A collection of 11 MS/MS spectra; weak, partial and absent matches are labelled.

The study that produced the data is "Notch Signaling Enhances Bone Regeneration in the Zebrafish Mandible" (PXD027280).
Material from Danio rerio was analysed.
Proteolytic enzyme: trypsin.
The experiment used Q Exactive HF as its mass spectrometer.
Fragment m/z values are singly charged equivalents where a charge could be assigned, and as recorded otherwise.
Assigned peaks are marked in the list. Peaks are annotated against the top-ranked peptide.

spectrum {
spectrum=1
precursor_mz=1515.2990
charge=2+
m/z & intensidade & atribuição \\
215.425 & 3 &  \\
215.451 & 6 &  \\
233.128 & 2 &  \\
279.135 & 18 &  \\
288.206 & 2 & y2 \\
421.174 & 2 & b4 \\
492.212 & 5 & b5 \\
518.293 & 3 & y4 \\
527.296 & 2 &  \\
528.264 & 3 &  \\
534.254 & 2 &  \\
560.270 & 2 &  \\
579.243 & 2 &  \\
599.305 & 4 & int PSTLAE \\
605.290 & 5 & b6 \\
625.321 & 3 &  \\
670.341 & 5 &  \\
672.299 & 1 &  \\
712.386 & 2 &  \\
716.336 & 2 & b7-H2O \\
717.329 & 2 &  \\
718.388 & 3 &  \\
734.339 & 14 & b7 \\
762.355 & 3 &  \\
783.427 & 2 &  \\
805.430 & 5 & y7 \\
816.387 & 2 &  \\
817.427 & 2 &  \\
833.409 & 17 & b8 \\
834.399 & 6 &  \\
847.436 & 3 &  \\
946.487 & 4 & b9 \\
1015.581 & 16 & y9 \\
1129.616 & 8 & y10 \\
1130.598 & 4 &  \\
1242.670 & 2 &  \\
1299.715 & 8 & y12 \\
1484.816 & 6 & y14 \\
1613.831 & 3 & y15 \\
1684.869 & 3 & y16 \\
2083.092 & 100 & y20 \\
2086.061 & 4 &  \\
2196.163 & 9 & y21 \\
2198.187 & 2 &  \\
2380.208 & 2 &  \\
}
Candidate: AYADALEVIPSTLAENAGLNPISTVTELR with an M+1 precursor
ID confidence: confident, 99%
Intensity explained: 72%; Bond coverage: 15 of 28; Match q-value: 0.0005; Taxon: Danio rerio

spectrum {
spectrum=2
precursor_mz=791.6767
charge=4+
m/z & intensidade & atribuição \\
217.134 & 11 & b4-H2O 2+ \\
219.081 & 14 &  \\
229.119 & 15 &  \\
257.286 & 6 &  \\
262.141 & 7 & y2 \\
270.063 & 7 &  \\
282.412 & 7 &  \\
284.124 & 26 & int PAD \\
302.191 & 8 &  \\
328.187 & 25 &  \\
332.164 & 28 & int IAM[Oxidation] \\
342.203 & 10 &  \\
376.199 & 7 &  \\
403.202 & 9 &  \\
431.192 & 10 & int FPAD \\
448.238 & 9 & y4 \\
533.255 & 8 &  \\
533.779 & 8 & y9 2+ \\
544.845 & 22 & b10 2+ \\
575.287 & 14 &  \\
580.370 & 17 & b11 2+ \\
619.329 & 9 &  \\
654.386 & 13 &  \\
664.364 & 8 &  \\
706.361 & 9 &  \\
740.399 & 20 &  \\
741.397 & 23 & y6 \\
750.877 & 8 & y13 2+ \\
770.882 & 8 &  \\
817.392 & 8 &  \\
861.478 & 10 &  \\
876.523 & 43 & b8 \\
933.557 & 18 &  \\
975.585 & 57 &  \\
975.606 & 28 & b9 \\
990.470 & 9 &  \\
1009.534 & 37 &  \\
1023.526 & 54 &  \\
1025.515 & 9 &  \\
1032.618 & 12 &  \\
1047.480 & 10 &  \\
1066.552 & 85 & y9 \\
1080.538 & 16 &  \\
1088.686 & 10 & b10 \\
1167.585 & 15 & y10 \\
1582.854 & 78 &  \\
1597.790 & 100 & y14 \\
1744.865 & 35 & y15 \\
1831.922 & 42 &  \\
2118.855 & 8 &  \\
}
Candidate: ILSHNVIVVIAM[Oxidation]LFPADFTPEVH[Carbamidomethyl]VSVDK
ID confidence: unlikely, 35%

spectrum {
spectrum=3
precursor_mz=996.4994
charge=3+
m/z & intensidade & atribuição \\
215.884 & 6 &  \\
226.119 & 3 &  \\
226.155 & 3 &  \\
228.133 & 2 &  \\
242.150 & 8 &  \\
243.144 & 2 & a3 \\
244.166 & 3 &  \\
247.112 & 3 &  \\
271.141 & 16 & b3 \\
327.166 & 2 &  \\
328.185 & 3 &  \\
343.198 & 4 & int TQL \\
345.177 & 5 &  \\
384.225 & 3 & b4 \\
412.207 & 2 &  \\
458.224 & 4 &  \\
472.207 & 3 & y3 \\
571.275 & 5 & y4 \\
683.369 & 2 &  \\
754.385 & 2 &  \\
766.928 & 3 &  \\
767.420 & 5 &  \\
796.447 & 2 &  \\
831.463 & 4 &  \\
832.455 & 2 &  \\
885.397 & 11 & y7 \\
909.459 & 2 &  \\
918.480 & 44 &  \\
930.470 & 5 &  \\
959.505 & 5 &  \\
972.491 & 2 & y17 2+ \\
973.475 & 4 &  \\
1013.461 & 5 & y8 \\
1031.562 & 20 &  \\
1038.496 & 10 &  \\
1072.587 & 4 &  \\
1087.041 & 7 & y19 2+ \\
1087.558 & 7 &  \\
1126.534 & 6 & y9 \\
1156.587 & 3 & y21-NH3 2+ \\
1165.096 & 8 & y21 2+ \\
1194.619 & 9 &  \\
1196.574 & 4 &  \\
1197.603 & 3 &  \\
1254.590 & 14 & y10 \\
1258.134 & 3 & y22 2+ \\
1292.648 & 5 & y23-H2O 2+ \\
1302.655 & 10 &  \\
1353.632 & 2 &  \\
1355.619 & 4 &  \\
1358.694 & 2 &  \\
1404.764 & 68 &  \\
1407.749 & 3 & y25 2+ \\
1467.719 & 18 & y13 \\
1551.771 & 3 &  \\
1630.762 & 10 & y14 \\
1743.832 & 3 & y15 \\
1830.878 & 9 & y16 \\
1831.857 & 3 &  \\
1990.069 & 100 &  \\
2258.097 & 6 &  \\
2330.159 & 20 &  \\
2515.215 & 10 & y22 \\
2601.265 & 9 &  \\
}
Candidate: GNVLSWGVTQLSLYGGVQLQGEQVC[Carbamidomethyl]HR with an M+2 precursor
ID confidence: probable, 85%
Intensity explained: 27%; Bond coverage: 17 of 26; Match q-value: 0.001; Taxon: Danio rerio

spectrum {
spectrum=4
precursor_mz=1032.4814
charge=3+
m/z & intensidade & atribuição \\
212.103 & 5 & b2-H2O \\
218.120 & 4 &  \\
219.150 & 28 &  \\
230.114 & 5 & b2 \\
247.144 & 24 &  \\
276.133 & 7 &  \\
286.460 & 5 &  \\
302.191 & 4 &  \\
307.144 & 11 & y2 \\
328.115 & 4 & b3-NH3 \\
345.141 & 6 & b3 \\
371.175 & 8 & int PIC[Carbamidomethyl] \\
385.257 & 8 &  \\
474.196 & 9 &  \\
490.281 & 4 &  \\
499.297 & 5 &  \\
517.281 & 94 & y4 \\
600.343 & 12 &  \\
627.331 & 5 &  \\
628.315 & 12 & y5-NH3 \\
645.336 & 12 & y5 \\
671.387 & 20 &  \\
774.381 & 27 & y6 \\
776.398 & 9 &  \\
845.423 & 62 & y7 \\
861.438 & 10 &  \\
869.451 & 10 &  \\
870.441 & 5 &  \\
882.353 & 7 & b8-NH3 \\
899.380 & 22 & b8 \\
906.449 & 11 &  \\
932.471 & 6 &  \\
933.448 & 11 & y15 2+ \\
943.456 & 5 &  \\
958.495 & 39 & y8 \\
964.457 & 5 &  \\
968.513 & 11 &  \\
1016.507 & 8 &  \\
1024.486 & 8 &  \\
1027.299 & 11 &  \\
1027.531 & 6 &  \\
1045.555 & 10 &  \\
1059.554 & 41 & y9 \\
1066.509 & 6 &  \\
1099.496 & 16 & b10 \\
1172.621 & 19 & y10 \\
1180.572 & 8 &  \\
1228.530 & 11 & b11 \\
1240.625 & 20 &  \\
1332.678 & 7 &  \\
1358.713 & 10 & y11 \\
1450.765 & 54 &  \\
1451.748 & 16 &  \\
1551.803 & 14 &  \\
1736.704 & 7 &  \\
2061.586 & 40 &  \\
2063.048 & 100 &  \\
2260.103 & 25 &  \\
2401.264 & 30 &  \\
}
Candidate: TQDPDENVSLEAC[Carbamidomethyl]EFWLTLAEQPIC[Carbamidomethyl]K with an M+2 precursor
ID confidence: confident, 99%
Intensity explained: 42%; Bond coverage: 14 of 25; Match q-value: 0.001; Taxon: Danio rerio

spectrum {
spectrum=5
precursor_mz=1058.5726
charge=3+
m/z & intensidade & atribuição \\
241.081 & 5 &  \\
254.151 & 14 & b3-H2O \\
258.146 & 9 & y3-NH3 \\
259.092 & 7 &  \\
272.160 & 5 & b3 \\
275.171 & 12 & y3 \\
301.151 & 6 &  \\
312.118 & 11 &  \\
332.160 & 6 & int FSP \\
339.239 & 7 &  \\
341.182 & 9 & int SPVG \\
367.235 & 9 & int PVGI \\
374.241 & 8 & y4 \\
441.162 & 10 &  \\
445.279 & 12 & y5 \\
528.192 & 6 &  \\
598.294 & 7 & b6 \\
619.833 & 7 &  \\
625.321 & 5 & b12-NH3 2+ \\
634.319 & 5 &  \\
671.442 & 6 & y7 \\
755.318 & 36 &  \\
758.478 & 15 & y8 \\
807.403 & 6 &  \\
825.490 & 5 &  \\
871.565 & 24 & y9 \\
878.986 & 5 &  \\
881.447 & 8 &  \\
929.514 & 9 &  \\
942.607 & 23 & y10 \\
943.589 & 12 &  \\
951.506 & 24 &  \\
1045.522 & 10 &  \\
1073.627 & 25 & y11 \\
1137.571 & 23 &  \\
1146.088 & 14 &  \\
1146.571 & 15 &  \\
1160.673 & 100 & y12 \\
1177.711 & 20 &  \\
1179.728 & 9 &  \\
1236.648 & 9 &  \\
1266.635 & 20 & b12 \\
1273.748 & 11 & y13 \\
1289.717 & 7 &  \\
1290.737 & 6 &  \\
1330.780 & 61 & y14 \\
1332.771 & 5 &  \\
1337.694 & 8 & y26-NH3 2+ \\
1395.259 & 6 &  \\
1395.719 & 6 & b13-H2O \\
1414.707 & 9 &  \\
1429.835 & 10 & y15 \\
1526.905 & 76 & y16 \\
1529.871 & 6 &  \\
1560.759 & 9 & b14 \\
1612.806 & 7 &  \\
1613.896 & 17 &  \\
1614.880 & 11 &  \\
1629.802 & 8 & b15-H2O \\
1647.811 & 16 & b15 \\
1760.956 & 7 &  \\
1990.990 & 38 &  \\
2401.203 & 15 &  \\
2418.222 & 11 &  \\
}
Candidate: LASNPDAQGK[Carbamidomethyl]NIFFSPVGISMALSLLAVGAK
ID confidence: possible, 60%
Other candidates: LASNPD[Carbamidomethyl]AQGKNIFFSPVGISMALSLLAVGAK, unlikely, 5%
The doubt is over which residue is modified.

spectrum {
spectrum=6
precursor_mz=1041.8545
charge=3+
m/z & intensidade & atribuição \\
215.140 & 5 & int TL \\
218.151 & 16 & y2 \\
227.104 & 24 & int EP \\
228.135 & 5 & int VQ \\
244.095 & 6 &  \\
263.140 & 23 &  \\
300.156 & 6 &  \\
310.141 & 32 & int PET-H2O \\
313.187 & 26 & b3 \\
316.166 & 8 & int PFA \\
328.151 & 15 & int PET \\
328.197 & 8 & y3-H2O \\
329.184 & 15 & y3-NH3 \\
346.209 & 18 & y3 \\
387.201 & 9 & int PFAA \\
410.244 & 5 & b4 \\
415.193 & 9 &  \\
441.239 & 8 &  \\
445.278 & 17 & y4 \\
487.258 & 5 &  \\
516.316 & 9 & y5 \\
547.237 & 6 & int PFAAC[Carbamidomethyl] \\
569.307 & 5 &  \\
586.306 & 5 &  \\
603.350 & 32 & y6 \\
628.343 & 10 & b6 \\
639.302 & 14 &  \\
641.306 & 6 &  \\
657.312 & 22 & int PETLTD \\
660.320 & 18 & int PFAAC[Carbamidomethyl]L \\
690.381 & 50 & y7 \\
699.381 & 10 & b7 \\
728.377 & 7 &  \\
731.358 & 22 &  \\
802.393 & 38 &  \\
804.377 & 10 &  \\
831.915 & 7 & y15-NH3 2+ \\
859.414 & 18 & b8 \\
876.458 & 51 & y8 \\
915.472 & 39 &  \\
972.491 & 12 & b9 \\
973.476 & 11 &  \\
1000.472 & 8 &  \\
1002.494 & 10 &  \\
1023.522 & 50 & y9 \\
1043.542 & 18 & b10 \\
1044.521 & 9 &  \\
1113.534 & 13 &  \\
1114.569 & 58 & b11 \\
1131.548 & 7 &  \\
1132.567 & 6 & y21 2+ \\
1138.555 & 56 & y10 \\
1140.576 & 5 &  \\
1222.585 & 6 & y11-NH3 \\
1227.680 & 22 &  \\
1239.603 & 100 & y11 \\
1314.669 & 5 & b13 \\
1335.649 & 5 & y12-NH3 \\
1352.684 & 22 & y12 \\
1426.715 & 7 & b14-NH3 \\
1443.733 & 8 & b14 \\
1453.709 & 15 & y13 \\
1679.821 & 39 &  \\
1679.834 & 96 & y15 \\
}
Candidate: AQIPFAAC[Carbamidomethyl]LAALSEPETLTDFWSSAVQAK with an M+1 precursor
ID confidence: confident, 99%
Intensity explained: 73%; Bond coverage: 22 of 28; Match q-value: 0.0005; Taxon: Danio rerio

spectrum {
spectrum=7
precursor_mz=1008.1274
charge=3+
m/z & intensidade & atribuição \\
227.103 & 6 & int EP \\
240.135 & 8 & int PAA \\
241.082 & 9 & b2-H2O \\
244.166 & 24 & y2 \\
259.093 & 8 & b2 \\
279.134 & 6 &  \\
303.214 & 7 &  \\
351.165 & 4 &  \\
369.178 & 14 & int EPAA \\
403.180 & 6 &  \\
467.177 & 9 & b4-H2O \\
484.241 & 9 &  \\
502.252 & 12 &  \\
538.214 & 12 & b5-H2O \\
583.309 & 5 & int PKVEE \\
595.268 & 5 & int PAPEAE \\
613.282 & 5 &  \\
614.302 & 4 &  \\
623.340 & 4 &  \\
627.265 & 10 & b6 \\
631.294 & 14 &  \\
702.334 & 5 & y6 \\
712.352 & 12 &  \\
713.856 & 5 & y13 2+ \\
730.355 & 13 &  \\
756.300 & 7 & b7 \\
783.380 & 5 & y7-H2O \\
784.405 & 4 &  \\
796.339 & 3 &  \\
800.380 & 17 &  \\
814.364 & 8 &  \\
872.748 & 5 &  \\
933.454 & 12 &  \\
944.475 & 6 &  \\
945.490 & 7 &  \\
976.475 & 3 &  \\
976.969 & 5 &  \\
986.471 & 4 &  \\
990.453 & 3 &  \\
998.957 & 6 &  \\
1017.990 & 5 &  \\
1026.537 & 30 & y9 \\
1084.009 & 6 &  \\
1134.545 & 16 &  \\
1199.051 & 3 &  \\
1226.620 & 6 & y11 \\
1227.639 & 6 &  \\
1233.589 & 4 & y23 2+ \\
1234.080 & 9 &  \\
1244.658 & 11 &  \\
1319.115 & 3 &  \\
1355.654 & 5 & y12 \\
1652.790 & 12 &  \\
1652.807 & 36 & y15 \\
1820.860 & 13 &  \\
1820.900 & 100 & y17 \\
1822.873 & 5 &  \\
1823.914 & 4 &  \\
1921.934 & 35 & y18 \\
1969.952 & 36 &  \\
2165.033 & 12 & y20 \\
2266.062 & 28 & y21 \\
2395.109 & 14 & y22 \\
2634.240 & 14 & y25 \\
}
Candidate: EEEPAAETNETPAPEAEAEPKVEEAEPK with an M+1 precursor
ID confidence: probable, 95%
Intensity explained: 57%; Bond coverage: 15 of 27; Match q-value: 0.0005; Taxon: Danio rerio

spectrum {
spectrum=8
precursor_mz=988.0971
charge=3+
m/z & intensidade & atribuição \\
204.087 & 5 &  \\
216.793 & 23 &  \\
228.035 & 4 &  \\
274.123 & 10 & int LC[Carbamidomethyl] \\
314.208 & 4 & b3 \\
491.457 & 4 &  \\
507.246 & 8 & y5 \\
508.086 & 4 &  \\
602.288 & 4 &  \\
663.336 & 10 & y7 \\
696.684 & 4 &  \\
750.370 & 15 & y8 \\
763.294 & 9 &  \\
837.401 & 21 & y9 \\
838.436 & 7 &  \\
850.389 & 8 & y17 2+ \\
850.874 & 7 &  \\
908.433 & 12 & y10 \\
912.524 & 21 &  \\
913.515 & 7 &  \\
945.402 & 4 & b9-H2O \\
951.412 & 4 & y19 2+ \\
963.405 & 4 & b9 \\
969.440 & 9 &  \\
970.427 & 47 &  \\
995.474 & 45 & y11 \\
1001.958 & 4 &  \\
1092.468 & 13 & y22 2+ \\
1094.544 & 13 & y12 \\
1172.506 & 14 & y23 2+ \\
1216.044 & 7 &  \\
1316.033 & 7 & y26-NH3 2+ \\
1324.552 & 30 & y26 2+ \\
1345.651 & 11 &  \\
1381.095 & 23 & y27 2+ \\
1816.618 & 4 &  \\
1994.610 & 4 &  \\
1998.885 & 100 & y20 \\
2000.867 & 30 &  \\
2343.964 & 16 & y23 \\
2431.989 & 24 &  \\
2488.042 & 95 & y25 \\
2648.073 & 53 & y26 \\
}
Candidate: TVLC[Carbamidomethyl]GSC[Carbamidomethyl]GQPSDRN[Deamidated]SSC[Carbamidomethyl]VSASSGVSSASR with an M+1 precursor
ID confidence: probable, 90%
Intensity explained: 68%; Bond coverage: 15 of 28; Taxon: Danio rerio

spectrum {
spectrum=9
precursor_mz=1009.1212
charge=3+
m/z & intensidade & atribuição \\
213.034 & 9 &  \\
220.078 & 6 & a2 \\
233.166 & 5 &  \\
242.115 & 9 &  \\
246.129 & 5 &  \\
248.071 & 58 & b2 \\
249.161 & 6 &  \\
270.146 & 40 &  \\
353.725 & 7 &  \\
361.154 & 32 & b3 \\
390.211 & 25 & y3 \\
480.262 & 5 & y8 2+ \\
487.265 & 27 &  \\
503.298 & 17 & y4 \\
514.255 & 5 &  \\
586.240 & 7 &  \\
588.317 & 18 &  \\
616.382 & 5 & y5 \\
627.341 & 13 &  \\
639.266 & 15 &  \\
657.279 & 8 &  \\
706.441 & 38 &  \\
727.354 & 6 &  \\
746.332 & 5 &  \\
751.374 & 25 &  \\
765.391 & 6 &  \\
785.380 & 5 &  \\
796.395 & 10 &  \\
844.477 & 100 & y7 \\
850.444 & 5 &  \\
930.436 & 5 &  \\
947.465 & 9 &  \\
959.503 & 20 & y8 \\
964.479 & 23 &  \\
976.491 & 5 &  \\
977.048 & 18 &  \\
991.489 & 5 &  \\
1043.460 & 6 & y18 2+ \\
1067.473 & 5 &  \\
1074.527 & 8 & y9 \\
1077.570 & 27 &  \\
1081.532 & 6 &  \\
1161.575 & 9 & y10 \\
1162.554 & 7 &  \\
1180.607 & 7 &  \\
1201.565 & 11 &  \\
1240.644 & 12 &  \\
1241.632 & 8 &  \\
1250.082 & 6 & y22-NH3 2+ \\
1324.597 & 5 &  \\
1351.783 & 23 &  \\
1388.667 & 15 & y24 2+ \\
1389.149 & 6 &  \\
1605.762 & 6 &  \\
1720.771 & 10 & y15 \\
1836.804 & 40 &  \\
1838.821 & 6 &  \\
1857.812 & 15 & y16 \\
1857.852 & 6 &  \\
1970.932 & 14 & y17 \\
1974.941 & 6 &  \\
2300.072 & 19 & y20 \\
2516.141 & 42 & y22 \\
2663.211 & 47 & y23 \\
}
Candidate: SC[Carbamidomethyl]LFDTTIDIHDSDQNSDDPMLLSQR with an M+2 precursor
ID confidence: confident, 99%
Intensity explained: 47%; Bond coverage: 15 of 25; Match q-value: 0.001; Taxon: Danio rerio

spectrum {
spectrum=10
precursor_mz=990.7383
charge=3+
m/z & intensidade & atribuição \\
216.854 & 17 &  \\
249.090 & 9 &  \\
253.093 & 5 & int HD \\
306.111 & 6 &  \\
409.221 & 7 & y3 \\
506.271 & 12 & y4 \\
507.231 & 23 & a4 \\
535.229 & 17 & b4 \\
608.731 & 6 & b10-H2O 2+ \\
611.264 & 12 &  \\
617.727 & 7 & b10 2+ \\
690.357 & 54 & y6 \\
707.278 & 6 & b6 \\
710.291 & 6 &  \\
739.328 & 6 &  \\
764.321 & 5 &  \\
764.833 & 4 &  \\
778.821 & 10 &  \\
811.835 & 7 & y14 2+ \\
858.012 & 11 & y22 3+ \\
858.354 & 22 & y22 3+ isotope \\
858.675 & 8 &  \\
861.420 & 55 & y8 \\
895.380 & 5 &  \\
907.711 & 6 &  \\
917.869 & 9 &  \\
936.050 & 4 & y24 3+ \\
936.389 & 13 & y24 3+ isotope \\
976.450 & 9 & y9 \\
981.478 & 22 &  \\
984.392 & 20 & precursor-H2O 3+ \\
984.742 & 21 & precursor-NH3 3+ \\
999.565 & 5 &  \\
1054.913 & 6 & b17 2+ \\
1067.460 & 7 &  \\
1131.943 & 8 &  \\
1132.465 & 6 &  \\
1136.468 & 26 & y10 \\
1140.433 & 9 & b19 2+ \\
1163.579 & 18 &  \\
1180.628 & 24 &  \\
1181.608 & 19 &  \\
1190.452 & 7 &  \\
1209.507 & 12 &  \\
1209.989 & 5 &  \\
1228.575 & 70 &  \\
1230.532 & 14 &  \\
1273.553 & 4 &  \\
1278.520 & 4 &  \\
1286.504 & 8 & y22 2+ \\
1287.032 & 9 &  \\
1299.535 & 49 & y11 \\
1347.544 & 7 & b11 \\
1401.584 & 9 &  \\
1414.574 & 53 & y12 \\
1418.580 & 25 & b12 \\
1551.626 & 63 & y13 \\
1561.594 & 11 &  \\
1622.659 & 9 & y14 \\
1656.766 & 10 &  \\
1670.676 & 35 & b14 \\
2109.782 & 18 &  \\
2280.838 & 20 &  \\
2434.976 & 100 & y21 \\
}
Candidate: YSFHGDC[Carbamidomethyl]EHTLAHDYC[Carbamidomethyl]DGNPSPSFR with an M+1 precursor
ID confidence: confident, 99%
Intensity explained: 63%; Bond coverage: 15 of 24; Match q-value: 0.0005; Taxon: Danio rerio

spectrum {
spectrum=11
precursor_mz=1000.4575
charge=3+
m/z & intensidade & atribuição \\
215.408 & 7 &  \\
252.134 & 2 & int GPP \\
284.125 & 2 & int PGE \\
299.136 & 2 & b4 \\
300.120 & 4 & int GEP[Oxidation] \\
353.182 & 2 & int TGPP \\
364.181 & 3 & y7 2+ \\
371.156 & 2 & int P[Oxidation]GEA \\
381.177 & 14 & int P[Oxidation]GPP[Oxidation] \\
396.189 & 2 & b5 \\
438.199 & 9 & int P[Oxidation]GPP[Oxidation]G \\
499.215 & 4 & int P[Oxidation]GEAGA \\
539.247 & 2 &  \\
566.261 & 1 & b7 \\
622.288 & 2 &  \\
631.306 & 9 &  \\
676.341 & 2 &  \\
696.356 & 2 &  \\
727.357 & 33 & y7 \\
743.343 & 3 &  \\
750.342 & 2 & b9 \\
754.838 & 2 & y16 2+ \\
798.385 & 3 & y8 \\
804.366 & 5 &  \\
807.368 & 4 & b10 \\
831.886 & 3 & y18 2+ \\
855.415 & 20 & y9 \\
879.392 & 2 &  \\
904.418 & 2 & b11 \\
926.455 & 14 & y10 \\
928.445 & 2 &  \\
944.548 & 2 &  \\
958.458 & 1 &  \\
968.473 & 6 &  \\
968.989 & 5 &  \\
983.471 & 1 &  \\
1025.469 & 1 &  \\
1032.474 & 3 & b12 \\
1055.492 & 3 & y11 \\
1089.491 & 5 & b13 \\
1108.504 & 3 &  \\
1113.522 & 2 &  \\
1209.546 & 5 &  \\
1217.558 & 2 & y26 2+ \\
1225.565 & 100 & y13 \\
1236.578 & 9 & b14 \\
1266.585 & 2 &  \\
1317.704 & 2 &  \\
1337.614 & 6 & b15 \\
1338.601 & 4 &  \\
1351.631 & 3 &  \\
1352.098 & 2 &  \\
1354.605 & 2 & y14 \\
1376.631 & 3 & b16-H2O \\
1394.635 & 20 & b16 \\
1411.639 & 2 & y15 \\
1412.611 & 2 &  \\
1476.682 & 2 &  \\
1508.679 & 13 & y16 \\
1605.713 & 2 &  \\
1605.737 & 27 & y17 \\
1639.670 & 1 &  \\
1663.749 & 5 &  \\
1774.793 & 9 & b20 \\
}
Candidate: GAP[Oxidation]GPP[Oxidation]GPSGPQGFTGPPGEP[Oxidation]GEAGAP[Oxidation]GPMGPR
ID confidence: possible, 50%
Other candidates: GAP[Oxidation]GPP[Oxidation]GPSGPQGFTGPPGEP[Oxidation]GEAGAPGPM[Oxidation]GPR, unlikely, 15%
The doubt is over which residue is modified.